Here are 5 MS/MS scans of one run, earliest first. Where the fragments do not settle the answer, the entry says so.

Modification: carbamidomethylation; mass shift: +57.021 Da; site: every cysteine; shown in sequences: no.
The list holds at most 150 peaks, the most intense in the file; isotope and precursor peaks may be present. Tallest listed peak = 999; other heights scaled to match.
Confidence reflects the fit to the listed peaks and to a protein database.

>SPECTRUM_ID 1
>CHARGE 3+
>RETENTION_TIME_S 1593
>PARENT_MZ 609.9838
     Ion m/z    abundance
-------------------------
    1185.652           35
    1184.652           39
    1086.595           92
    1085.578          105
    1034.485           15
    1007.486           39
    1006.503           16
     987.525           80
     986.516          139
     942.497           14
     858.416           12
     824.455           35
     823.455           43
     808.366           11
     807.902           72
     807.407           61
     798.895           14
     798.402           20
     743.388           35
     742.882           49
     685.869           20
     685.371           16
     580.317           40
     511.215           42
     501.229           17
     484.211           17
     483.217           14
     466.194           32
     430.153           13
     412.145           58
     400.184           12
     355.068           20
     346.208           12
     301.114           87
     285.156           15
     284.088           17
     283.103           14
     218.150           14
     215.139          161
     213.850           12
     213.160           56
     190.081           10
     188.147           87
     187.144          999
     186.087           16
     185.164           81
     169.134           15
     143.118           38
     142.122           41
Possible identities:
#1 TIEN(+0.98)GQVVYSRPHQAK, 98%
Chemical formula: C79H126N24O26
Bonds covered: 10 of 15
Protein match: 50S ribosomal protein L32 (rpmF, A0ACD4B1I9)
Order not shown by the fragments: T1-I2, G5-Q6, S10-R11, P12-H13, A15-K16
Annotation: a2 = 187.144; b2 = 215.139; y8 = 986.516; y9 = 1085.578; N(+0.98)GQ internal = 301.114; a2 isotope = 188.147; y8 isotope = 987.525; y14++ isotope = 807.902; y14++ = 807.407; y13++ = 742.882; y7 = 823.455; y5 = 580.317; y10 = 1184.652; y7 isotope = 824.455; y13++ isotope = 743.388; y10 isotope = 1185.652; y14-H2O++ = 798.402; y12++ isotope = 685.869; y12++ = 685.371; GQ internal = 186.087; GQV internal = 285.156; y2 = 218.150; EN(+0.98)GQ internal = 430.153; y3 = 346.208; N(+0.98)GQV internal = 400.184

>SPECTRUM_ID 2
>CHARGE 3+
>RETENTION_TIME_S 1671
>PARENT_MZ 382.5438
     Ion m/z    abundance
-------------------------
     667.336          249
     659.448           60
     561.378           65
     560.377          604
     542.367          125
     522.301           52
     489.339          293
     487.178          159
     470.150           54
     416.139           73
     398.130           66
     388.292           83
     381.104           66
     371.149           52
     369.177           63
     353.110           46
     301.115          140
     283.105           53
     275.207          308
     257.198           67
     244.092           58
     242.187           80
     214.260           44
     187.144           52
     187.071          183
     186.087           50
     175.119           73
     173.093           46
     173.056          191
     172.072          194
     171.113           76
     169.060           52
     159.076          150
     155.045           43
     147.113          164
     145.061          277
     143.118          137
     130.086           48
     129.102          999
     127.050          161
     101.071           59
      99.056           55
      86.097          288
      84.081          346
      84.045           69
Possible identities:
#1 N(+0.98)GQDAVATLKK, 90%
#2 NGQ(+0.98)DAVATLKK, 5%
Chemical formula: C48H84N14O18
Bonds covered: 9 of 10
Protein match: 30S ribosomal protein S7 (rpsG, A0ACD4B4C4)
Order not shown by the fragments: N1-G2
Annotation (first sequence): y1-H2O = 129.102; y5 = 560.377; imm(K-NH3) = 84.081; y2 = 275.207; y4 = 489.339; imm(L/I) = 86.097; a2 = 145.061; b2 = 173.056; DA internal = 187.071; y1 = 147.113; b5 = 487.178; DA-CO internal = 159.076; b3 = 301.115; AV-CO internal = 143.118; y5-H2O = 542.367; y3 = 388.292; LK internal = 242.187; AV internal = 171.113; b4 = 416.139; imm(Q-NH3) = 84.045; y2-H2O = 257.198; b4-H2O = 398.130; y5 isotope = 561.378; y6 = 659.448; imm(Q) = 101.071; QD internal = 244.092; b5-NH3 = 470.150; b3-H2O = 283.105; GQ internal = 186.087; y1-NH3 = 130.086; AT internal = 173.093; b2-H2O = 155.045

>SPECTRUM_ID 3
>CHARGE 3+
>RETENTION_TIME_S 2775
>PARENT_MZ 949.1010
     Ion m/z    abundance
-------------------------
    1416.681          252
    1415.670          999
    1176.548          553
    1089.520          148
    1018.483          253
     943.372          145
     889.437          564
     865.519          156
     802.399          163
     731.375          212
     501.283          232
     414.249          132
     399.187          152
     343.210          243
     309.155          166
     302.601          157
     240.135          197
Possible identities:
#1 SETQNDQSAPTAEAPAASAESATESAPAR, 90%
Chemical formula: C113H181N35O51
Bonds covered: 10 of 28
Protein match: Transcription termination factor Rho (rho, A0A4Y4B8I8)
Order not shown by the fragments: S1-A14, P15-A17, T23-E24, P27-R29
Annotation: y15 = 1415.670; y9 = 889.437; y12 = 1176.548; y10 = 1018.483; y15 isotope = 1416.681; y3 = 343.210; y5 = 501.283; y7 = 731.375; APA internal = 240.135; y8 = 802.399; PTAE internal = 399.187; y11 = 1089.520; b9-H2O = 943.372; y4 = 414.249

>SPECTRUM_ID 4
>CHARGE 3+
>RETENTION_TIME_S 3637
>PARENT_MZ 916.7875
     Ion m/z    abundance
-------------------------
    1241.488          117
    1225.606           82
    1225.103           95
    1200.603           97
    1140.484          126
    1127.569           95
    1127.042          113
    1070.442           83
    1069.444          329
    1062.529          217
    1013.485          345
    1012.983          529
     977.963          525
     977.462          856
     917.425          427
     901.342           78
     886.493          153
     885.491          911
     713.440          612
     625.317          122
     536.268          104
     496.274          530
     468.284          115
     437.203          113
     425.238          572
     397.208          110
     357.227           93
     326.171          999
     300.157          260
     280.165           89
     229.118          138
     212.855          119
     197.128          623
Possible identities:
#1 AVEPVEVAPAPTSNADEAN(+0.98)GDAPLTRR, 85%
#2 none of these, 15%
Chemical formula: C115H186N34O44
Bonds covered: 9 of 26
Order not shown by the fragments: A1-E3, P9-D16, E17-N19, G20-D21, A22-R27
Annotation: VEP internal = 326.171; y8 = 885.491; y19++ = 977.462; PV internal = 197.128; y6 = 713.440; VEPV internal = 425.238; b5 = 496.274; y20++ = 1012.983; y19++ isotope = 977.963; y20++ isotope = 1013.485; b3 = 300.157; y21++ = 1062.529; y8 isotope = 886.493; VE internal = 229.118; b6 = 625.317; a5 = 468.284; y22++ = 1127.042; b4 = 397.208; y11 = 1200.603; y24++ = 1225.103; y6++ = 357.227; y24++ isotope = 1225.606

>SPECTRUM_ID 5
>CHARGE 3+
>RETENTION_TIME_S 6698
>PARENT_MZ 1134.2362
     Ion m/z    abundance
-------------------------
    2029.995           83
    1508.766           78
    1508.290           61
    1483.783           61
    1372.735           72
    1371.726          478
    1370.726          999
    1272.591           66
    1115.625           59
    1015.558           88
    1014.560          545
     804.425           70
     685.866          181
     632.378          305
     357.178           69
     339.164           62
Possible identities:
#1 DAPTPDYTEATLRDEAGLLPGTTPIGDGSILSR via the M+1 peak, 60%
#2 none of these, 40%
Annotation: y14 = 1370.726; y10 = 1014.560; y14 isotope = 1371.726; y6 = 632.378; y14++ = 685.866; y10 isotope = 1015.558; b19 = 2029.995; y14 2nd isotope = 1372.735; y8 = 804.425; PGTT internal = 357.178; y15 = 1483.783; y29++ = 1508.290; y11 = 1115.625

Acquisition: This sample is of Microbacterium sp. origin. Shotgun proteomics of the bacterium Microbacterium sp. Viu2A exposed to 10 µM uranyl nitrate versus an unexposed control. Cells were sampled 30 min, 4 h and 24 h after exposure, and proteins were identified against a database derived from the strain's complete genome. Sample details: strain: Viu2A. The digesting enzyme was trypsin. Spectrometer: Q Exactive HF.